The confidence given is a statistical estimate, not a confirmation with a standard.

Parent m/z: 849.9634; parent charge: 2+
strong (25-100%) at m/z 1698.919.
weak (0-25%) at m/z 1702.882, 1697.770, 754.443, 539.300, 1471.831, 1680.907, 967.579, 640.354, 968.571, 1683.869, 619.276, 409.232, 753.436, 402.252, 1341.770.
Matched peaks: y3 at 402.252, y4 at 539.300, y5 at 640.354, y6 at 753.436, y7 at 967.579, y10 at 1341.770, b5 at 619.276, precursor at 1698.919
Assignment: VEENFLK(+86.04)LTHVQR [0.40]

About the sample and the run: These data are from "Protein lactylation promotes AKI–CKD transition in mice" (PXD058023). This one is from Mus musculus. The sample: material: kidney. Cleaved with trypsin. Instrument for these spectra: timsTOF Pro. Where isotope peaks gave a fragment's charge, it was converted to its singly charged m/z.